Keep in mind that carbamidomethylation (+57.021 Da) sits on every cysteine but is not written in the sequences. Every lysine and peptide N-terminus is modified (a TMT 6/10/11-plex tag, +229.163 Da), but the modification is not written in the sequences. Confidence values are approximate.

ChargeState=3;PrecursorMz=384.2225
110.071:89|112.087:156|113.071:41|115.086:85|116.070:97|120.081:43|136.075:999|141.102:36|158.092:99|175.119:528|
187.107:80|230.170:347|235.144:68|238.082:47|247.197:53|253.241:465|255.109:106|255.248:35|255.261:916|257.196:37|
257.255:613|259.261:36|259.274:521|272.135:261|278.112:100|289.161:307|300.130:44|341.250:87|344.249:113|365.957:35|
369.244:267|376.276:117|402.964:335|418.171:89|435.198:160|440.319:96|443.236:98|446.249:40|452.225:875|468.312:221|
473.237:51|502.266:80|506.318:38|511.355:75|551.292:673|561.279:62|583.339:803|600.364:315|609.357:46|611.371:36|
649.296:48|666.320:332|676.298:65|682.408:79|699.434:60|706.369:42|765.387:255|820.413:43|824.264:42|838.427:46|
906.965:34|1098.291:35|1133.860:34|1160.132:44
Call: RVDVYNR (confidence 99%)
Matched intensity: 55%; Cleavages seen: 6 of 6; Protein: Fucolectin tachylectin-4 pentraxin-1 domain-containing protein (MGAL_10B059956, A0A8B6E4M4); Location: 143-149; Protein's organism: Mytilus galloprovincialis; Observed mass: 1149.646 Da
Ion assignments:
112.087 → R-NH3 immonium
136.075 → Y immonium
158.092 → y1-NH3
175.119 → y1
230.170 → whole tag
272.135 → y2-NH3
278.112 → internal-YN
289.161 → y2
435.198 → y3-NH3
452.225 → y3
468.312 → b2-NH3
551.292 → y4
583.339 → b3-NH3
600.364 → b3
649.296 → y5-NH3
666.320 → y5
682.408 → b4-NH3
699.434 → b4
765.387 → y6

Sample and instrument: The biological source of the sample is Mytilus galloprovincialis. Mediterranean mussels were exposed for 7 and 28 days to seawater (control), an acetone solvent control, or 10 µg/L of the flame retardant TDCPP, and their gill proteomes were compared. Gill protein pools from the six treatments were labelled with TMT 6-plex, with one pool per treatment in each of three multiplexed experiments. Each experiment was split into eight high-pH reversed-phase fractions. The sample: run type: fraction series; material: gills; mixed conditions: control, solvent control (acetone) and TDCPP 10 µg/L at 7 and 28 days; extract: high pH reversed-phase peptide fraction; fraction: fraction 4. The peptides come from proteins digested with trypsin. Instrument: LTQ Orbitrap Elite.